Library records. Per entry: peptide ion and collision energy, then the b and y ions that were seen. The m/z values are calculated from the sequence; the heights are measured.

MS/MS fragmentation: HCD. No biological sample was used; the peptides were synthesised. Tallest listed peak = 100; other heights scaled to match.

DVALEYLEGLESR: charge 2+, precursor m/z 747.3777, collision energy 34
	175.119|31.2 "y1+"
	215.103|61.7 "b2+"
	262.151|21.6 "y2+"
	286.140|100.0 "b3+"
	391.194|9.6 "y3+"
	399.224|17.0 "b4+"
	504.278|5.0 "y4+"
	528.266|9.4 "b5+"
	561.299|45.6 "y5+"
	690.342|38.5 "y6+"
	691.330|10.8 "b6+"
	803.426|36.9 "y7+"
	966.489|55.2 "y8+"
	1095.532|49.8 "y9+"
	1208.616|19.7 "y10+"
	1279.653|6.9 "y11+"

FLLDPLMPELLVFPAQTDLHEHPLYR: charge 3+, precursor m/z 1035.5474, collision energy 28
	175.119|5.6 "y1+"
	261.160|37.2 "b2+"
	374.244|7.1 "b3+"
	489.271|21.0 "b4+"
	548.319|9.6 "y4+"
	586.324|5.0 "b5+"
	699.408|13.8 "b6+"
	788.897|13.2 "y13++"
	830.448|29.8 "b7+"
	862.431|12.5 "y14++"
	911.965|13.0 "y15++"
	951.480|5.4 "y7+"
	968.507|11.4 "y16++"
	1138.097|100.0 "y19++"
	1203.617|14.9 "y20++"
	1308.686|28.0 "y22++"
	1366.199|10.1 "y23++"
	1576.787|18.9 "y13+"

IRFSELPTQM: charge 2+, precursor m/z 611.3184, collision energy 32
	150.058|8.1 "y1+"
	270.192|2.2 "b2+"
	278.117|12.8 "y2+"
	373.713|1.8 "b6++"
	417.261|1.4 "b3+"
	422.240|1.7 "b7++"
	472.764|1.9 "b8++"
	476.217|14.3 "y4+"
	504.293|2.2 "b4+"
	633.336|50.5 "b5+"
	746.420|100.0 "b6+"
	843.472|2.2 "b7+"
	944.520|16.7 "b8+"
	1072.579|7.1 "b9+"

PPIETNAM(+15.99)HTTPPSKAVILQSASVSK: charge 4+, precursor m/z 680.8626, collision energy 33
	147.113|33.5 "y1+"
	195.113|13.4 "b2+"
	234.145|43.3 "y2+"
	333.213|18.0 "y3+"
	420.245|24.9 "y4+"
	437.239|9.1 "b4+"
	491.282|19.3 "y5+"
	504.234|20.7 "b9++"
	554.758|30.6 "b10++"
	563.947|17.5 "b16+++"
	578.314|59.7 "y6+"
	605.282|33.2 "b11++"
	652.330|11.3 "b6+"
	672.359|30.7 "b19+++"
	702.335|6.5 "b13++"
	706.373|63.7 "y7+"
	707.917|7.2 "y14++"
	723.367|29.0 "b7+"
	756.443|63.4 "y15++"
	806.967|8.8 "y16++"
	819.457|100.0 "y8+"
	845.417|7.4 "b16++"
	870.403|21.5 "b8+"
	894.951|9.7 "b17++"
	932.541|62.8 "y9+"
	1031.609|18.5 "y10+"
	1102.647|14.0 "y11+"
	1108.509|8.2 "b10+"
	1209.557|22.9 "b11+"

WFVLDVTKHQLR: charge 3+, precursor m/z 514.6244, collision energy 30
	175.119|18.4 "y1+"
	277.164|12.7 "y4++"
	288.203|10.4 "y2+"
	334.155|25.5 "b2+"
	391.735|6.5 "y6++"
	416.262|13.6 "y3+"
	433.223|2.6 "b3+"
	441.269|21.2 "y7++"
	498.783|19.7 "y8++"
	553.320|47.4 "y4+"
	555.325|63.7 "y9++"
	604.859|100.0 "y10++"
	678.393|72.1 "y11++"
	681.415|15.4 "y5+"
	782.463|22.4 "y6+"
	881.532|7.2 "y7+"
	996.559|19.5 "y8+"
	1109.643|8.8 "y9+"